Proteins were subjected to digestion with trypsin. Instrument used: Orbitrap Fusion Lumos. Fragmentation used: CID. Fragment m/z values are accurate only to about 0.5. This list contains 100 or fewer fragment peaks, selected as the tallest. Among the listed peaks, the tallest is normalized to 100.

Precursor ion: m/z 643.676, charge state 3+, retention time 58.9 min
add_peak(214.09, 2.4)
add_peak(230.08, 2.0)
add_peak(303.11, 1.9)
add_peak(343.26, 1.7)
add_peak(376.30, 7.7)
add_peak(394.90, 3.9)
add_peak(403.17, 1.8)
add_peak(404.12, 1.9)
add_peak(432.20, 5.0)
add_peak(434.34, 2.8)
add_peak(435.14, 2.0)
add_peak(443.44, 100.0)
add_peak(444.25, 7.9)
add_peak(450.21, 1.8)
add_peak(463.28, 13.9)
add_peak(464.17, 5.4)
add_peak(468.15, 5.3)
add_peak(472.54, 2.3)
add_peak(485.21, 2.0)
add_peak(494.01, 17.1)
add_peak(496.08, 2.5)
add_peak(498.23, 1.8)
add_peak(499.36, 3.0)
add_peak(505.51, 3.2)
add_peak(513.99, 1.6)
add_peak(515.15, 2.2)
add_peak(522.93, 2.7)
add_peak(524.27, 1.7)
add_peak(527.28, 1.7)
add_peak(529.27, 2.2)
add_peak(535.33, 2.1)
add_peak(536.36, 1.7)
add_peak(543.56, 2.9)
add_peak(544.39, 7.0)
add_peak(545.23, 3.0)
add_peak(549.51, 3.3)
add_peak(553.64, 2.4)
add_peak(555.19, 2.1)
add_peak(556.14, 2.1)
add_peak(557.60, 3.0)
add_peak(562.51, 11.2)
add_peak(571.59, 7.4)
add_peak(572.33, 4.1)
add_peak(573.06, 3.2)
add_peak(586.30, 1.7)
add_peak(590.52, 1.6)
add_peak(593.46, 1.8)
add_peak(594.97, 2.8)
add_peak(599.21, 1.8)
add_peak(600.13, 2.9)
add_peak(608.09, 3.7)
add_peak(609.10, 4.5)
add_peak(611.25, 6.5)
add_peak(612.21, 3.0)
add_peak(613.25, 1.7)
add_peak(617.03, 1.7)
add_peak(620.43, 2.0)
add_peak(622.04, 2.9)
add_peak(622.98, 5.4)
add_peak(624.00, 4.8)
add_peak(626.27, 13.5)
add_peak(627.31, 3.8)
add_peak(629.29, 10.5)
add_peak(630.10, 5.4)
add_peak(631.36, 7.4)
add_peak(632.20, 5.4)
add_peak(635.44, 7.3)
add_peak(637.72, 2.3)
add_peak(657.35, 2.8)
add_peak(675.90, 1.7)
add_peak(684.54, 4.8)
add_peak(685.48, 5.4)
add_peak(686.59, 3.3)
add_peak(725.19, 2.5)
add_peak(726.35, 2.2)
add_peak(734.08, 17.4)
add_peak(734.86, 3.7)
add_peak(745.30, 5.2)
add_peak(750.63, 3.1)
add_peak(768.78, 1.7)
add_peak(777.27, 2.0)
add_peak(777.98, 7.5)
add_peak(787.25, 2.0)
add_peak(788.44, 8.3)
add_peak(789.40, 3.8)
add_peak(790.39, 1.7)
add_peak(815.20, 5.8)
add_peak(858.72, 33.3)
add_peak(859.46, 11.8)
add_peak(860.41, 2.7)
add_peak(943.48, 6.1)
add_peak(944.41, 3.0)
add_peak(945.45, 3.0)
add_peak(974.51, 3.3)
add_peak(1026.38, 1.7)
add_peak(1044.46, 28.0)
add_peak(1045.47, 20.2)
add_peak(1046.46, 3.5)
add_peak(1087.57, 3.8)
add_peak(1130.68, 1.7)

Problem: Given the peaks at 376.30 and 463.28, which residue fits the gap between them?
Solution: The gap equals 86.98 and corresponds to serine (S), which has a residue mass of 87.03.

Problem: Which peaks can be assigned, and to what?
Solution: 376.30 y1 +K[TMT6plex], 463.28 y2 +S, 788.44 y5 +PEV, 443.44 y6²⁺ +P, 494.01 y7²⁺ +T, 629.29 y9²⁺ +DR, 858.72 y13²⁺, 214.09 b2 +NV, 787.25 b7, 943.48 b8 +R, 1044.46 b9 +T, 734.08 b13²⁺, 544.39 y3-H2O, 562.51 y3 or b10-H2O²⁺, 464.17 y2 13C, 545.23 y3-H2O 13C, 789.40 y5 13C, 944.41 b8 13C, 1045.47 b9 13C

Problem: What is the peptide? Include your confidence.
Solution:
  NVSEELDRTPPEVSK[TMT6plex] (confidence 99%)

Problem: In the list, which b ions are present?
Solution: b2, b7, b8, b9 and b13.

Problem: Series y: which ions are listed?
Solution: y1, y2, y5, y6, y7, y9 and y13.

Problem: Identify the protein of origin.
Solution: Splicing factor 3B subunit 3 (SF3B3, Q15393), residues 1192 to 1206.